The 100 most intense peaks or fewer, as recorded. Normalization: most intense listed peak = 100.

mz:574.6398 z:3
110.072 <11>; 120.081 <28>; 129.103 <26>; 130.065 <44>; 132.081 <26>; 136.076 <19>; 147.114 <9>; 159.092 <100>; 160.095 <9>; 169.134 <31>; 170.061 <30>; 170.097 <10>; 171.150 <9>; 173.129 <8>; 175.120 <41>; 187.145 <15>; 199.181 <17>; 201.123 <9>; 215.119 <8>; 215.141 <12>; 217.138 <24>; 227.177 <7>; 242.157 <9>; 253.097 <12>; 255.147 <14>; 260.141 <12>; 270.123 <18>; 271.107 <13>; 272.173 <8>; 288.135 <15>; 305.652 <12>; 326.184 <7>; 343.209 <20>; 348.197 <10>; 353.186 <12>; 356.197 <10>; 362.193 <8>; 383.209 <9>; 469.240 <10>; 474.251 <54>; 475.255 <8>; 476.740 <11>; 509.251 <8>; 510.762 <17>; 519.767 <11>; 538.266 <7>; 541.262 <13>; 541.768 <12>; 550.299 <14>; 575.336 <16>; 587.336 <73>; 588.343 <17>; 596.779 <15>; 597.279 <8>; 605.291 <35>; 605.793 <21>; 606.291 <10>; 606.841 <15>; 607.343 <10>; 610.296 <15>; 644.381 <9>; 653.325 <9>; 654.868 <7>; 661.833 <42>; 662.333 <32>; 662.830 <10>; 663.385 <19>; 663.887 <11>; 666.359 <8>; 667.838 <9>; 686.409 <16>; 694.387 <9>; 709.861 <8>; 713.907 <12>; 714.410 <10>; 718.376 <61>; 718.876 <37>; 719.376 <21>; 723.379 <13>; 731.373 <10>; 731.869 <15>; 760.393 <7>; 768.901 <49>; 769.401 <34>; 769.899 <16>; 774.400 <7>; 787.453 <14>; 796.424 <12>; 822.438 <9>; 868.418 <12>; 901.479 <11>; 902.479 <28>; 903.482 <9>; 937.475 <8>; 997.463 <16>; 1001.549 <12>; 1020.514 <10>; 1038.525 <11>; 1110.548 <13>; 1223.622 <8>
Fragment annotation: none
Top hit: no peptide assigned
Observed mass: 1720.898 Da

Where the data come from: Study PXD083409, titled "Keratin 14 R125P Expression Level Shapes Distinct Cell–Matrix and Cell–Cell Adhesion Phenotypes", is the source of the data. The biological source of the sample is Homo sapiens. Recorded for this sample: material: integrin adhesion complexes from keratinocytes; time: 72 h culture; extract: DTBP-crosslinked integrin adhesion complex isolation, in-gel trypsin digestion. The peptides come from proteins digested with trypsin. The data come from Q Exactive HF.